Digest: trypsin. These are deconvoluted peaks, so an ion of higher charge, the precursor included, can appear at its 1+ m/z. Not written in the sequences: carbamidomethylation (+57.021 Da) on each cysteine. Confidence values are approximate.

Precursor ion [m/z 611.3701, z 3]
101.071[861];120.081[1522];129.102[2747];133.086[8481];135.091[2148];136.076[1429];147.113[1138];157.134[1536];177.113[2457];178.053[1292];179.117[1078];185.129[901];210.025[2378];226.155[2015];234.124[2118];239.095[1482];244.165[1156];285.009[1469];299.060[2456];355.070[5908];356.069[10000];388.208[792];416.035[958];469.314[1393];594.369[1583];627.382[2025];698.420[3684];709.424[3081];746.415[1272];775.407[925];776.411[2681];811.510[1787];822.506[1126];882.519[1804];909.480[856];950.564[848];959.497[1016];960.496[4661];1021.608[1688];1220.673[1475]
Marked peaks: y(1) (147.113) | y(2) (244.165) | y(4) (469.314) | y(6) (627.382) | y(7) (698.420) | y(8) (811.510) | b(2) (185.129) | b(7) (709.424) | b(8) (822.506) | b(9) (950.564) | b(10) (1021.608) | y(1)-H2O (129.102) | y(2)-H2O (226.155) | a(2) (157.134) | Imm-Q (101.071)
Matches:
- AIKDPALLQALASAPKPK, probability 99%
Mods: none; Elemental formula: C84H146N22O23; Precursor mass error: -2.5 ppm; Share of listed intensity explained: 29%; Backbone bonds with an ion: 10 of 17; Measured neutral mass: 1831.088 Da